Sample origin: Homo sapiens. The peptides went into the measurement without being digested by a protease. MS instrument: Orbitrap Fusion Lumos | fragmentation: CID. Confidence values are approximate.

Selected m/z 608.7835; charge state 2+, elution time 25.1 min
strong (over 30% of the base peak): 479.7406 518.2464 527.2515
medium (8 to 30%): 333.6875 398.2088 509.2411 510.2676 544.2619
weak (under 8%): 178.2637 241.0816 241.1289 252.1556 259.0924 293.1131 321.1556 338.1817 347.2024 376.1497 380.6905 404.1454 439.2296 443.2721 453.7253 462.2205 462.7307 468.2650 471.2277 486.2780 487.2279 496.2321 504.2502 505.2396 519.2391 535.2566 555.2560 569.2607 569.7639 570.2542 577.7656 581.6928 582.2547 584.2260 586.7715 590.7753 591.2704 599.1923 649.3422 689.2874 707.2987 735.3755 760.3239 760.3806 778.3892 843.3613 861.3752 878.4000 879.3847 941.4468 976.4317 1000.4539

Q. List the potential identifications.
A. EEYERATRY
Match probability: 0.99
Not ruled out: none found

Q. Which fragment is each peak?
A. b2-H2O = 241.0816, b2 = 259.0924, internal-EY = 293.1131, y2-NH3 = 321.1556, y5++ = 333.6875, y2 = 338.1817, y6++ = 398.2088, b3-H2O = 404.1454, y3 = 439.2296, y7-NH3++ = 471.2277, y7++ = 479.7406, b8-H2O++ = 509.2411, y4 = 510.2676, b8++ = 518.2464, y8-H2O++ = 535.2566, y8++ = 544.2619, y5-NH3 = 649.3422, b5-H2O = 689.2874, b5 = 707.2987, b6-H2O = 760.3239, y6-NH3 = 778.3892, b7-H2O = 861.3752, b7 = 879.3847, y7-NH3 = 941.4468

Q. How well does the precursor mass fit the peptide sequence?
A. The theoretical m/z is 608.7833, which gives an error of +0.4 ppm.

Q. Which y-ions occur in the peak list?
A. y2, y3, y4, y5, y6, y7 and y8.

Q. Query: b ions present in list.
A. b2, b5, b7 and b8.